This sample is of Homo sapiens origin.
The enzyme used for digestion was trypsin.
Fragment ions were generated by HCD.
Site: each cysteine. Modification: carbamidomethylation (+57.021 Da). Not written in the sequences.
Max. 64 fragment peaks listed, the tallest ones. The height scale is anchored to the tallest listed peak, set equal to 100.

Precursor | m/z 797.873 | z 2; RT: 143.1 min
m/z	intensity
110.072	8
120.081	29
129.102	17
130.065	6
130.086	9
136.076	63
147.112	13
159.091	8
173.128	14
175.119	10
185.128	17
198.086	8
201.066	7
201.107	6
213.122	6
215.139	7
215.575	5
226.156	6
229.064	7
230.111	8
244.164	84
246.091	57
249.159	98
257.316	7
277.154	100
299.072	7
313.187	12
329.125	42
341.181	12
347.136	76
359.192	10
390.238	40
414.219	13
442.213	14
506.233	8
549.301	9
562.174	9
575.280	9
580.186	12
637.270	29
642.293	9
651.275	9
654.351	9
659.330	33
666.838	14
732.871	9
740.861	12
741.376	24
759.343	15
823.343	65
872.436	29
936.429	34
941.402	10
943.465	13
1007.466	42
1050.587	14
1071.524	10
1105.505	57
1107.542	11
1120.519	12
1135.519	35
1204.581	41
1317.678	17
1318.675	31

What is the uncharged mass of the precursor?
Subtract 1.00728 from the m/z and multiply the result by 2: 1593.731 Da.

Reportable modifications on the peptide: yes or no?
Yes, the peptide carries oxidation on M10.

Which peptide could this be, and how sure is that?
MNTLQAIWMM(ox)DPK
Certainty: 85%
Lower-ranked matches: MNTLQAIWM(ox)MDPK (10%)
The doubt is over which residue is modified.

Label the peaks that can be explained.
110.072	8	?
120.081	29	?
129.102	17	y1-18
130.065	6	?
130.086	9	y1-17
136.076	63	?
147.112	13	y1
159.091	8	imm W
173.128	14	?
175.119	10	?
185.128	17	internal-AI
198.086	8	?
201.066	7	?
201.107	6	?
213.122	6	?
215.139	7	internal-TL
215.575	5	?
226.156	6	y2-18
229.064	7	b2-17
230.111	8	?
244.164	84	y2
246.091	57	b2
249.159	98	?
257.316	7	?
277.154	100	?
299.072	7	?
313.187	12	internal-LQA
329.125	42	b3-18
341.181	12	y3-18
347.136	76	b3
359.192	10	y3
390.238	40	?
414.219	13	?
442.213	14	b4-18
506.233	8	y4
549.301	9	?
562.174	9	?
575.280	9	?
580.186	12	internal-WMM(ox)D
637.270	29	y5
642.293	9	b6-17
651.275	9	?
654.351	9	?
659.330	33	?
666.838	14	?
732.871	9	?
740.861	12	?
741.376	24	?
759.343	15	y6-64
823.343	65	y6
872.436	29	y7-64
936.429	34	y7
941.402	10	?
943.465	13	y8-64
1007.466	42	y8
1050.587	14	?
1071.524	10	b9-18
1105.505	57	?
1107.542	11	?
1120.519	12	?
1135.519	35	y9
1204.581	41	?
1317.678	17	?
1318.675	31	?